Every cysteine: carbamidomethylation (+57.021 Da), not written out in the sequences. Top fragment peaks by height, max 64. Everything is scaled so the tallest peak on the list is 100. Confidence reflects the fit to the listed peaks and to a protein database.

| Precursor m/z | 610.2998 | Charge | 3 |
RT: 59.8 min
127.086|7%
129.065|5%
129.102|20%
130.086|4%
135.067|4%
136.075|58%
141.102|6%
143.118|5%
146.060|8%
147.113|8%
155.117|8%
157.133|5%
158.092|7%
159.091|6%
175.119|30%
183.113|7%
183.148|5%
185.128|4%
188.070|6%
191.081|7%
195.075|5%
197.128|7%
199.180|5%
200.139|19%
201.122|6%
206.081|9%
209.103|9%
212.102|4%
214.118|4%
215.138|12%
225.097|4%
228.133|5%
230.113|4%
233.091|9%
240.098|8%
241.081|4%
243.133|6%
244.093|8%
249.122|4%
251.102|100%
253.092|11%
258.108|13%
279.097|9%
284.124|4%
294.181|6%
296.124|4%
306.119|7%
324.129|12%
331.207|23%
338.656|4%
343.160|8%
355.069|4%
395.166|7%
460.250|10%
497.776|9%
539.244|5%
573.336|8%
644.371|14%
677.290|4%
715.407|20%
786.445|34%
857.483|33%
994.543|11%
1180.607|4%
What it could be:
1. DYQEIADHAAAALEGVR 99%
PTMs: none
Formula: C78H121N23O28
Monoisotopic mass: 1827.8751 Da
Precursor mass error: +1.3 ppm
Share of listed intensity explained: 67%
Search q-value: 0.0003
Residues whose order the peaks leave open: D1-Y2, Q3-I5, A6-D7, G15-V16
Peaks accounted for: imm. Y at 136.075, int IA-CO at 157.133, y1-NH3 at 158.092, y1 at 175.119, int IA at 185.128, int HA at 209.103, int AAA at 214.118, int EI-CO at 215.138, int DH-CO at 225.097, int QE-CO at 230.113, int QE-H2O at 240.098, int EI at 243.133, a2 at 251.102, int DH at 253.092, int QE at 258.108, b2 at 279.097, int ADH at 324.129, y3 at 331.207, int ADHA at 395.166, y4 at 460.250, y10++ at 497.776, y5 at 573.336, y6 at 644.371, y7 at 715.407, y8 at 786.445, y9 at 857.483, y10 at 994.543, y12 at 1180.607

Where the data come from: For digestion, trypsin was used. MS/MS fragmentation: HCD.